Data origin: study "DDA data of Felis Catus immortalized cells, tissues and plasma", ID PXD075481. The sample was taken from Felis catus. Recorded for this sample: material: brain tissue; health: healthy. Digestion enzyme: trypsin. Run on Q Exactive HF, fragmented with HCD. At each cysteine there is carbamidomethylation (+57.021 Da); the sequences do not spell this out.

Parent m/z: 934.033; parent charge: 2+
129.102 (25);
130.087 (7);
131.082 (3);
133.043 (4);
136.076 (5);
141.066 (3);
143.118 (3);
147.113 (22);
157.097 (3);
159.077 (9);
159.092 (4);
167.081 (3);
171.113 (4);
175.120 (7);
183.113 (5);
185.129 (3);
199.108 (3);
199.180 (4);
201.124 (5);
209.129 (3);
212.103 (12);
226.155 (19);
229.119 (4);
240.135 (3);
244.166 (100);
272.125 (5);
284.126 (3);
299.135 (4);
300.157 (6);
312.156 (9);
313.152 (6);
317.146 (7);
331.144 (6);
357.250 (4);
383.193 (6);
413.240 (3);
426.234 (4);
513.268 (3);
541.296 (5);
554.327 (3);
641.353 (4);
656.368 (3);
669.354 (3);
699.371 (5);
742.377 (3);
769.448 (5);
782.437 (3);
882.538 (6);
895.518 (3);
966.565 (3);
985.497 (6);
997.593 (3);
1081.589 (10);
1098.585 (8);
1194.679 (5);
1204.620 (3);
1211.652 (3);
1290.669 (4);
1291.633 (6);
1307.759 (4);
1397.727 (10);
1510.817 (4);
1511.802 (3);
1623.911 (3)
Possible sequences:
* ASASPTNLKDILADLIPK [near certain]
Elemental formula: C83H143N21O27
Calculated mass: 1866.0462 Da
Backbone bonds with an ion: 11 of 17
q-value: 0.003
Observed mass: 1866.051 Da
Termini: one end was not made by the enzyme
Identified fragments:
147.113	y_1
244.166	y_2
357.250	y_3
997.593	y_9
159.077	b_2
317.146	b_4
742.377	b_8
985.497	b_10
1098.585	b_11
1211.652	b_12
1397.727	b_14
699.371	b_14^2
1510.817	b_15
1623.911	b_16
129.102	y_1-H2O
130.087	y_1-NH3
226.155	y_2-H2O
141.066	b_2-H2O
212.103	b_3-H2O
299.135	b_4-H2O
131.082	a_2
171.113	internal PT-CO
185.129	internal LA
199.108	internal PT
201.124	internal DI-CO
229.119	internal DI
300.157	internal LAD
313.152	internal PTN
413.240	internal DILA
426.234	internal PTNL
554.327	internal PTNLK
669.354	internal PTNLKD